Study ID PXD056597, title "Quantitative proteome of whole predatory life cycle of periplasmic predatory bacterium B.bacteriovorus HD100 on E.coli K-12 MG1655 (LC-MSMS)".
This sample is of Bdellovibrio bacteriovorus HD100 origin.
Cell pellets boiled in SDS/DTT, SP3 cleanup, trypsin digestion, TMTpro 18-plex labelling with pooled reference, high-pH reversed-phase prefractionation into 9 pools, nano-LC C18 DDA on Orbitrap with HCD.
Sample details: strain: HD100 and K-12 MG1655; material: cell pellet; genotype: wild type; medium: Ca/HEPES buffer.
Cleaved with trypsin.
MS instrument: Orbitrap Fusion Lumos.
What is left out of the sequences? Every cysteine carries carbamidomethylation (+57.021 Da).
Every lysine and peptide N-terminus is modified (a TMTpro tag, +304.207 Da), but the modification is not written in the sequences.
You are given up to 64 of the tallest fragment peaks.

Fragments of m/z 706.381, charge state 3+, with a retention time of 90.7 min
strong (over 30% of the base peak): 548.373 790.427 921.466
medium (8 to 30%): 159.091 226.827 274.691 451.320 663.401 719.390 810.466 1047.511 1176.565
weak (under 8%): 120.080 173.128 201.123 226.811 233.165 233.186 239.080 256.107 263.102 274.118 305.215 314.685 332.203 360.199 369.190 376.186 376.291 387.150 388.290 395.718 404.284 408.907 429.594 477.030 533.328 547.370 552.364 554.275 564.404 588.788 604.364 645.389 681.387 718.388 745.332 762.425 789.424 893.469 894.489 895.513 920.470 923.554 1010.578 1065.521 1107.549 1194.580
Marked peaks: imm(F) (120.080), imm(W) (159.091), int(SL-CO) (173.128), int(SL) (201.123), int(WS-H2O) (256.107), int(FD) (263.102), int(WS) (274.118), y2^2 (274.691), cleaved tag (305.215), y3^2 (332.203), int(LFD) (376.186), a1 (376.291), int(EADA) (387.150), b1 (404.284), y1 (451.320), b2 (533.328), y2 (548.373), b3 (604.364), y3-H2O (645.389), y3 (663.401), b4 (719.390), b5 (790.427), y4 (810.466), a6 (893.469), b6 (921.466), y5 (923.554), y6 (1010.578), b7 (1107.549), b8-H2O (1176.565), b8 (1194.580)
Peptide call: VEADAMWSLFDPK
Match confidence: very high
Could also be: none
Modifications: only the fixed ones | Chemical formula: C85[13C]14H151N17[15N]4O27S | Backbone bonds with an ion: 12 of 12 | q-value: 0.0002 | Observed mass: 2116.121 Da | Residues whose order the peaks leave open: none